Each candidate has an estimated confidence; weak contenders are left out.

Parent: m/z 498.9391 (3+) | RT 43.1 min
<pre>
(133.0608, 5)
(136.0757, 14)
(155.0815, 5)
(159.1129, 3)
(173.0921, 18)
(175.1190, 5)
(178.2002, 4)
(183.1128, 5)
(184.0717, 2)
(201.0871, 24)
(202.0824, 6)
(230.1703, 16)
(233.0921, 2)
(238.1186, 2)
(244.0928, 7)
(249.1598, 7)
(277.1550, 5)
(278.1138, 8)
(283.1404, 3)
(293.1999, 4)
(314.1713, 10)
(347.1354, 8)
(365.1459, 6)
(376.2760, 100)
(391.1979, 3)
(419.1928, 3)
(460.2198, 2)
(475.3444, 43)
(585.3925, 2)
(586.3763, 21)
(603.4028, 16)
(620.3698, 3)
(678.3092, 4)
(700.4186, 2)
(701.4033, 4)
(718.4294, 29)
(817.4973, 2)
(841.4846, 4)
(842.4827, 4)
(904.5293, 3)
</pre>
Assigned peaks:
ion	m/z
y1	376.2760
y2	475.3444
y3	603.4028
y4	718.4294
y5	817.4973
y6	904.5293
b2	201.0871
b3	314.1713
b6	678.3092
y3-H2O	585.3925
y3-NH3	586.3763
y4-H2O	700.4186
y4-NH3	701.4033
a2	173.0921
internal NS-H2O	184.0717
internal NS	202.0824
internal DQ	244.0928
internal IY-CO	249.1598
internal IY	277.1550
internal YN	278.1138
internal YNS-H2O	347.1354
internal YNS	365.1459
internal IYN	391.1979
immonium Y	136.0757
tag ion	230.1703
Best match: AEIYNSVDQVK[TMT6plex]
Confidence: 99%
Modifications: a TMT 6/10/11-plex tag on K11
Chemical formula: C63[13C]4H108N15[15N]O22
Calculated monoisotopic mass: 1493.7929 Da
Explained intensity: 87%
Protein: 17-beta-hydroxysteroid dehydrogenase 13 (Hsd17b13, Q8VCR2)

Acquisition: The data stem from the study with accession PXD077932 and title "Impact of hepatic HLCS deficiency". The sample originates from Mus musculus. Experimental condition: run type: fraction series; material: liver; genotype: Hlcs floxed; time: 24 h fasted; tmt mix: eGFP-injected control and iCre-injected Hlcs liver knockout; fraction: 10. The sample was digested using trypsin. MS instrument: Orbitrap Fusion Lumos | fragmentation: HCD.